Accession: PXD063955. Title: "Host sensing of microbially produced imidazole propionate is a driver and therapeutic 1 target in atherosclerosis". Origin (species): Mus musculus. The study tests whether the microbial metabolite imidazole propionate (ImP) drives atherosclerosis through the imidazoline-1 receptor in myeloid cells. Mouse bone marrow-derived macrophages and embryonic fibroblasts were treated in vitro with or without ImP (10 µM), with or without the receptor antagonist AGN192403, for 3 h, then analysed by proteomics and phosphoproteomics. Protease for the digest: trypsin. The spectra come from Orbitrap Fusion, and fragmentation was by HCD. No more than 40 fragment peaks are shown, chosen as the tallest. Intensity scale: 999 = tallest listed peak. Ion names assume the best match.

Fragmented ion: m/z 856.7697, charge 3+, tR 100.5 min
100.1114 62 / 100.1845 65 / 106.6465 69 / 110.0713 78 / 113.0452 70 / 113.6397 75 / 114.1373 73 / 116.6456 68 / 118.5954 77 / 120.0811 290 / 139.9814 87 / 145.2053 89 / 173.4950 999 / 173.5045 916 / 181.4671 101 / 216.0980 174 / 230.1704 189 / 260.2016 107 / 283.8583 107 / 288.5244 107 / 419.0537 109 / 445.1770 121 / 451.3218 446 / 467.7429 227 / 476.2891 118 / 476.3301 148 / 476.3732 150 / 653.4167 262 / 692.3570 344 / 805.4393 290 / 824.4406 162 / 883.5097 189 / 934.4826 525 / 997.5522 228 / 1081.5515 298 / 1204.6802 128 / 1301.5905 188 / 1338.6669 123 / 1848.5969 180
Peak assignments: y1 +K(tmtpro) (451.3218); y3 +TT (653.4167); y5 +TE (883.5097); y6 +N (997.5522); b4 (692.3570); b5 +L (805.4393); b6 +E (934.4826); b7 +F (1081.5515); int GSA (216.0980); immonium F (120.0811)
Potential peptides:
- (tmtpro)-SENGLEFTSSGSANTETTK(tmtpro) | 0.90
Modified residues: a TMTpro tag on the N-terminus and a TMTpro tag on K19
Chemical formula: C95[13C]14H176N24[15N]4O42
Backbone bonds with an ion: 8 of 18
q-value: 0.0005
Residues the ladder does not order: S1-G4, T8-A13, T15-E16